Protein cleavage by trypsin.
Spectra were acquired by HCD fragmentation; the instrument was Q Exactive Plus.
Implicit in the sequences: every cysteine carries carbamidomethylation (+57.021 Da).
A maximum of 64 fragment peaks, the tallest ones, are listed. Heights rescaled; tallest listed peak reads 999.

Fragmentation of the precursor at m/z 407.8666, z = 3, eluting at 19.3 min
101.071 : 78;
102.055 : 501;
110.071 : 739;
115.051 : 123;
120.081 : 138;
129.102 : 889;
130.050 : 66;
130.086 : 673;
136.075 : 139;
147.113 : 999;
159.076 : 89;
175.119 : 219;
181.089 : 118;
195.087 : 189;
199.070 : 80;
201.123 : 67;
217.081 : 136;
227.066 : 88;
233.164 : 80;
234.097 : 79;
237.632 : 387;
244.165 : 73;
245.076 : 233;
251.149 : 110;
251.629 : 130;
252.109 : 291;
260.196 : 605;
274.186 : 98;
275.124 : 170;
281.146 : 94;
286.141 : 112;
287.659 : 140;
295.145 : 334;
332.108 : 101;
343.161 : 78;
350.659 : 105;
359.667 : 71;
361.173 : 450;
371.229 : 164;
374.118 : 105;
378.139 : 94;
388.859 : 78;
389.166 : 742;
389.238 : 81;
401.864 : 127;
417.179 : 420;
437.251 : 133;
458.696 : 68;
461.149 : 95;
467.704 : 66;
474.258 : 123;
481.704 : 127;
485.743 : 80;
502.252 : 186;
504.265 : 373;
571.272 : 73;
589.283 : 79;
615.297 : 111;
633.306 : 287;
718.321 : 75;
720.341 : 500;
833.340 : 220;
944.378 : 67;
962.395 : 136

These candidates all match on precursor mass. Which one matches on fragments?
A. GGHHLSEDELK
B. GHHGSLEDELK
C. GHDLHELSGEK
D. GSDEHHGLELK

A (GGHHLSEDELK).

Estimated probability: 99%
Labelled peaks: 147.113 = y1, 260.196 = y2, 389.238 = y3, 504.265 = y4, 633.306 = y5, 720.341 = y6, 485.743 = y8 2+, 388.859 = y10 3+, 115.051 = b2, 252.109 = b3, 389.166 = b4, 195.087 = b4 2+, 502.252 = b5, 251.629 = b5 2+, 589.283 = b6, 295.145 = b6 2+, 718.321 = b7, 359.667 = b7 2+, 417.179 = b8 2+, 962.395 = b9, 481.704 = b9 2+, 129.102 = y1-H2O, 130.086 = y1-NH3, 371.229 = y3-H2O, 615.297 = y5-H2O, 234.097 = b3-H2O, 571.272 = b6-H2O, 286.141 = b6-H2O 2+, 350.659 = b7-H2O 2+, 944.378 = b9-H2O, 361.173 = a4, 474.258 = a5, 401.864 = prec-H2O 3+, 199.070 = internal SE-H2O, 201.123 = internal LS, 217.081 = internal SE, 227.066 = internal ED-H2O, 245.076 = internal ED, 251.149 = internal HL, 275.124 = internal HH, 332.108 = internal SED, 374.118 = internal EDE, 461.149 = internal SEDE, 102.055 = E immonium, 110.071 = H immonium